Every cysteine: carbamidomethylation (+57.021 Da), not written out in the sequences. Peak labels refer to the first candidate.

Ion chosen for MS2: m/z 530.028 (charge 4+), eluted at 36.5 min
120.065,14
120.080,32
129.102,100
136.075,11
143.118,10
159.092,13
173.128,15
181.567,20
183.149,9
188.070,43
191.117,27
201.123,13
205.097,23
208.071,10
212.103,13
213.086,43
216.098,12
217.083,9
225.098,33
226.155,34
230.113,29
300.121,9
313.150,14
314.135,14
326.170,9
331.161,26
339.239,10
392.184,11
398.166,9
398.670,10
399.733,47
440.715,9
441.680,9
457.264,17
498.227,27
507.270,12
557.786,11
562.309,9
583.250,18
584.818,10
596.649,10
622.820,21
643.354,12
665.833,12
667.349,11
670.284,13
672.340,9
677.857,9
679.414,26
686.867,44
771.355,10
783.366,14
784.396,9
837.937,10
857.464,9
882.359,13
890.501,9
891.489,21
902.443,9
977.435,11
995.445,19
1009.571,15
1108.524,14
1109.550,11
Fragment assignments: 120.065 y1 | 331.161 y3 | 1009.571 y9 | 201.123 b2 | 783.366 b7 | 392.184 b7^2+ | 440.715 b8^2+ | 995.445 b9 | 498.227 b9^2+ | 1108.524 b10 | 667.349 b12^2+ | 216.098 y2-18 | 217.083 y2-17 | 313.150 y3-18 | 314.135 y3-17 | 977.435 b9-18 | 173.128 a2 | 300.121 internal-DSP | 326.170 internal-PDL | 339.239 internal-LPK | 679.414 internal-PKLKPD
Candidates, best first:
- LSHKDDSPDLPKLKPDPNT, high
PTMs: none
Intensity explained: 27%
Backbone bonds with an ion: 8 of 18
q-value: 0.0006
Protein match: Albumin (ALB, P02769)
Position in protein: 127-145
Species: Bos taurus
Precursor neutral mass: 2116.083 Da
Cleavage: one end was not made by the enzyme
Stretches of unproven order: L1-S2, H3-S7, P11-K12, L13-D16, P17-N18

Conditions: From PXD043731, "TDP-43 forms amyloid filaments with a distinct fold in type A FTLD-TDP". The origin of the sample is Homo sapiens. The digest was prepared with chymotrypsin. Spectra were recorded on Orbitrap Eclipse using HCD fragmentation.